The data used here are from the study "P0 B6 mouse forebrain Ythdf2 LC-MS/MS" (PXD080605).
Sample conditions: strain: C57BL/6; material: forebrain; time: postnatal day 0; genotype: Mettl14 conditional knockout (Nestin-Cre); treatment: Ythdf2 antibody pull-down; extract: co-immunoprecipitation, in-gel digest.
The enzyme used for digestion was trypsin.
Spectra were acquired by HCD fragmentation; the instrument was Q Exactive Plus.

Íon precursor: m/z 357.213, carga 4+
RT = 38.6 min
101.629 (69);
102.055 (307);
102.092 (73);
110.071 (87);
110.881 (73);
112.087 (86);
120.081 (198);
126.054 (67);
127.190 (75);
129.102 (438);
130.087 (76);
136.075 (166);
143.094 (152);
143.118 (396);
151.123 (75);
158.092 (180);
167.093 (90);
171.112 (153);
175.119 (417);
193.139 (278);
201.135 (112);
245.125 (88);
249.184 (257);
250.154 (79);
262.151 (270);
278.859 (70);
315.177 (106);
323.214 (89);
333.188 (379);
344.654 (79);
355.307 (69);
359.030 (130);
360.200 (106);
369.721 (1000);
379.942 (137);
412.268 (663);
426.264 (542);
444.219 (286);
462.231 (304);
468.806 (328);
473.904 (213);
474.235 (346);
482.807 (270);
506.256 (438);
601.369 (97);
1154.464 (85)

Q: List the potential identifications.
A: RKRPAELLEASR
ID confidence: very high

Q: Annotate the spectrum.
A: 175.119 y1; 262.151 y2; 333.188 y3; 462.231 y4; 369.721 b6++; 426.264 b7++; 482.807 b8++; 158.092 y1-NH3; 245.125 y2-NH3; 315.177 y3-H2O; 444.219 y4-H2O; 102.055 Imm-E; 112.087 Imm-R-NH3

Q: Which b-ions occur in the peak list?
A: b6, b7 and b8.

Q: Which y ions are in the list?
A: y1, y2, y3 and y4.

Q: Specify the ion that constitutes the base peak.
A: m/z 369.721 is labelled b6++, which refers to the first 6 residues (RKRPAE), charge 2+.